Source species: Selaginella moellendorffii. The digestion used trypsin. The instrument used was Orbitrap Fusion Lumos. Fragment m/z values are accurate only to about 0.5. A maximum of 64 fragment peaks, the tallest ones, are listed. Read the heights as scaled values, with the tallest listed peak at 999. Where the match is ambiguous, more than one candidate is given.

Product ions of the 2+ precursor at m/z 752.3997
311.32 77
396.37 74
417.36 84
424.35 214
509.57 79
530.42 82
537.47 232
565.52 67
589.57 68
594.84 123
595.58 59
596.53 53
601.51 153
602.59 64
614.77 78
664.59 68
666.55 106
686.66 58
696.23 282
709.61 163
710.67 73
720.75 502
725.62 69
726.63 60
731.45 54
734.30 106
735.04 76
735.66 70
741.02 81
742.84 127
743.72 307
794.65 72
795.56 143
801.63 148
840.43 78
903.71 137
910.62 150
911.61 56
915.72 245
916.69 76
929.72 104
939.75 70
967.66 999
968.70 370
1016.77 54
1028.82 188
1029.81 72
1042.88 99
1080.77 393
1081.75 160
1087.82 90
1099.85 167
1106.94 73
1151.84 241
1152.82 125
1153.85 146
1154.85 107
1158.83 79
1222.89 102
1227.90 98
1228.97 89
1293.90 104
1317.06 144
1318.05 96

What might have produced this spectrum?
LPAAAIGDMVM(+15.99)ATVK
Assignment confidence: secure, 99%

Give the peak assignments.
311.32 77 ?
396.37 74 a5
417.36 84 ?
424.35 214 b5
509.57 79 a6
530.42 82 ?
537.47 232 b6
565.52 67 y5
589.57 68 ?
594.84 123 ?
595.58 59 ?
596.53 53 ?
601.51 153 ?
602.59 64 ?
614.77 78 ?
664.59 68 y6
666.55 106 ?
686.66 58 ?
696.23 282 y14^2+
709.61 163 b8
710.67 73 b8 isotope
720.75 502 ?
725.62 69 ?
726.63 60 ?
731.45 54 ?
734.30 106 ?
735.04 76 ?
735.66 70 ?
741.02 81 ?
742.84 127 ?
743.72 307 parent-H2O^2+
794.65 72 ?
795.56 143 y7
801.63 148 ?
840.43 78 ?
903.71 137 ?
910.62 150 y8
911.61 56 y8 isotope
915.72 245 ?
916.69 76 ?
929.72 104 ?
939.75 70 b10
967.66 999 y9
968.70 370 y9 isotope
1016.77 54 ?
1028.82 188 ?
1029.81 72 ?
1042.88 99 ?
1080.77 393 y10
1081.75 160 y10 isotope
1087.82 90 ?
1099.85 167 ?
1106.94 73 ?
1151.84 241 y11
1152.82 125 y11 isotope
1153.85 146 ?
1154.85 107 ?
1158.83 79 ?
1222.89 102 y12
1227.90 98 ?
1228.97 89 ?
1293.90 104 y13
1317.06 144 ?
1318.05 96 ?